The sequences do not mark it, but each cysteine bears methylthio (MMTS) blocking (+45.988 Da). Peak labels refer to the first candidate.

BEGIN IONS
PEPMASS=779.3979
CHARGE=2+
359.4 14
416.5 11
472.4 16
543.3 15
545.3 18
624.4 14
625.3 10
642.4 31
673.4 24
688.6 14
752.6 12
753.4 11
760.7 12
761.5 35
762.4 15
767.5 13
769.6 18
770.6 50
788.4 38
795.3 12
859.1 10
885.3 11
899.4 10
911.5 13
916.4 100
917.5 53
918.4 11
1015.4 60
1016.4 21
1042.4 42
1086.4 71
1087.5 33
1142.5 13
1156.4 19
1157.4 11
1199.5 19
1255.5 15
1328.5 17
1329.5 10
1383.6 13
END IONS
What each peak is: 416.5 y3 +IQR, 545.3 y4 +E, 673.4 y5 +Q, 788.4 y6 +D, 916.4 y7 +Q, 1015.4 y8 +V, 1086.4 y9 +A, 1199.5 y10 +I, 1328.5 y11 +E, 472.4 b4, 543.3 b5 +A, 642.4 b6 +V, 885.3 b8 +QD, 1142.5 b10 +QE, 1255.5 b11 +I, 1383.6 b12 +Q, 899.4 y7-NH3, 624.4 b6-H2O, 770.6 precursor-H2O++, 917.5 y7 iso1, 1016.4 y8 iso1, 1087.5 y9 iso1, 1329.5 y11 iso1
Peptide: TQEIAVQDQEIQR (prob. 99%)
Formula: C64H108N20O25
Calculated monoisotopic mass: 1556.7794 Da
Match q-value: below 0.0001
Source protein: Band 7 domain-containing protein (BEMITA_LOCUS10760, A0A9P0ADN7)
Stretches of unproven order: T1-Q2

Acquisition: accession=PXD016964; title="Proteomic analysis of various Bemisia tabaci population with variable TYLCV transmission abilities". The sample was prepared from Bemisia tabaci. Proteolysis: trypsin. MS used: LTQ Orbitrap Velos. Fragment tolerance: 0.5 m/z.